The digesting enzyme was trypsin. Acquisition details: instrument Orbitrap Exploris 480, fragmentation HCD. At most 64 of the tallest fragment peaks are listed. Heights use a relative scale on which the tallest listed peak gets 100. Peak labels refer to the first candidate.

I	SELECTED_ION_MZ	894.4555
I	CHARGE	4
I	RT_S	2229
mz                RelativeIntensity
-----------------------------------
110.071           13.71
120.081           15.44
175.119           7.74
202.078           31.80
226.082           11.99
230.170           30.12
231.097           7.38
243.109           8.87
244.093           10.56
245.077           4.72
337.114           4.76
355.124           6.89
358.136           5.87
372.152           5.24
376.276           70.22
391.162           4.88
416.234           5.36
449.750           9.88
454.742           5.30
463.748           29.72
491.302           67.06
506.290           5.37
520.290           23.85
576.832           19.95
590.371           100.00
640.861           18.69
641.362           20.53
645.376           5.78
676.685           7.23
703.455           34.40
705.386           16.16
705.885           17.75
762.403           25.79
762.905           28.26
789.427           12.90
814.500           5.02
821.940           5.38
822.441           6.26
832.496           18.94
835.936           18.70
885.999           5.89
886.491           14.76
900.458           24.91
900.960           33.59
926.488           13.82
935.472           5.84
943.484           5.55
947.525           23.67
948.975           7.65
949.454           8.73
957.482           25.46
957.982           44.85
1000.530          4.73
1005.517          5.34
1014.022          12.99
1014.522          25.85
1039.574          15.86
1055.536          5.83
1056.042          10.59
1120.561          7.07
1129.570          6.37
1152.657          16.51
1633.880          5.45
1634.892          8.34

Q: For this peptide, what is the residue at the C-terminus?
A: It is lysine (K).

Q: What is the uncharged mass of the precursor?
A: Computed: 3573.793 Da. Method: (m/z − 1.00728) × 4.

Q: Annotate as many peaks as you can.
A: 376.276: y1 +K[+229.1629]; 491.302: y2 +D; 590.371: y3 +V; 703.455: y4 +I; 832.496: y5 +E; 947.525: y6 +D; 645.376: b4; 789.427: b6 +GS; 926.488: b7 +H; 463.748: b7++; 1039.574: b8 +L; 520.290: b8++; 1152.657: b9 +I; 576.832: b9++; 640.861: b10++ +Q; 705.386: b11++ +E; 762.403: b12++ +N; 835.936: b13++ +F; 900.458: b14++ +E; 957.482: b15++ +N; 1014.022: b16++ +L; 454.742: b7-H2O++; 948.975: b15-NH3++; 1005.517: b16-NH3++; 1055.536: b17-H2O++; 1056.042: b17-NH3++; 1120.561: b18-NH3++; 226.082: internal EN-H2O; 231.097: internal TE; 243.109: internal NQ; 244.093: internal EN; 245.077: internal DE; 358.136: internal NQD; 372.152: internal QEN; 391.162: internal ENF; 110.071: imm. H; 120.081: imm. F; 230.170: cleaved tag; 641.362: b10++ iso1; 705.885: b11++ iso1; 762.905: b12++ iso1; 900.960: b14++ iso1; 957.982: b15++ iso1; 1014.522: b16++ iso1

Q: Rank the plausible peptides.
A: [+229.1629]-TSNLGSHLIQENFENLTEENQDEIVDK[+229.1629] (confidence 0.99)

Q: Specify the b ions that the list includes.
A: b4, b6, b7, b8, b9, b10, b11, b12, b13, b14, b15 and b16.

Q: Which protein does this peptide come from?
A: Chaperone protein ClpB (clpB, A0A4U8W007, Chryseobacterium indologenes), residues 713 to 739.

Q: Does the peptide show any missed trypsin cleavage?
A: Zero missed sites.